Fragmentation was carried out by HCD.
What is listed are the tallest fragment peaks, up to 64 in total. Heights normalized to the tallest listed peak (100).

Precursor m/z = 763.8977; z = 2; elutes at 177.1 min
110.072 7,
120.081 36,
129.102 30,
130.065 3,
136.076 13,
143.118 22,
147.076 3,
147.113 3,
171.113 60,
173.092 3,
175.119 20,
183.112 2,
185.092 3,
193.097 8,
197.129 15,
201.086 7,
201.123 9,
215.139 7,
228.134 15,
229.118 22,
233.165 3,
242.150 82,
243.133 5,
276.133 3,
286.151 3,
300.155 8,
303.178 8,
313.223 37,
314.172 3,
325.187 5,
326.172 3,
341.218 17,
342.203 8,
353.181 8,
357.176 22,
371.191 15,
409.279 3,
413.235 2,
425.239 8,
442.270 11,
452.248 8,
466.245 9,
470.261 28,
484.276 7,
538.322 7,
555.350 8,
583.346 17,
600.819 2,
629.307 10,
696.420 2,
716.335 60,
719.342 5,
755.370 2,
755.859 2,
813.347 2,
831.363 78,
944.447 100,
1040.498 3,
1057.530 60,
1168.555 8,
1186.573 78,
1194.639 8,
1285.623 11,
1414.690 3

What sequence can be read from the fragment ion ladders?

Precursor at m/z 763.8977 and 2+, hence neutral mass 1525.781 Da.

y series, reading in from the C-terminus, initial value water plus a proton (19.018):
y1 175.119: +156.101 = R
y2 303.178: +128.059 = Q
y3 466.245: +163.067 = Y
y4 629.307: +163.062 = Y
y5 716.335: +87.028 = S
y6 831.363: +115.028 = D
y7 944.447: +113.084 = L/I
y8 1057.530: +113.083 = L/I
y9 1186.573: +129.043 = E
Taking the last y ion from MH+ leaves 340.22 = an unresolved gap

The b series goes from the N-terminus, and its starting value is a proton (1.007):
b2 171.113: +170.106 = a gap consistent with A + V, or G + L/I
b3 242.150: +71.037 = A
b4 341.218: +99.068 = V
b5 470.261: +129.043 = E
b6 583.346: +113.085 = L/I

Partial sequence: [170.106]AVELLDSYYQR. Leu and Ile weigh the same, so both are written L.

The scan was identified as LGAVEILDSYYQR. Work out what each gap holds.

170.106: LG, 170.106 by calculation
The whole peptide comes to 1525.778 Da, against 1525.781 measured.

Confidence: 0.99
Fragment assignments: 136.076 is Y immonium, 143.118 is a2, 171.113 is b2, 175.119 is y1, 201.123 is internal VE-CO, 215.139 is internal EI-CO, 228.134 is internal GAV, 229.118 is internal VE, 242.150 is b3, 243.133 is internal EI, 286.151 is y2-NH3, 300.155 is internal AVE, 303.178 is y2, 313.223 is a4, 341.218 is b4, 342.203 is internal VEI, 357.176 is internal GAVE, 452.248 is b5-H2O, 466.245 is y3, 470.261 is b5, 555.350 is a6, 583.346 is b6, 629.307 is y4, 716.335 is y5, 813.347 is y6-H2O, 831.363 is y6, 944.447 is y7, 1040.498 is y8-NH3, 1057.530 is y8, 1168.555 is y9-H2O, 1186.573 is y9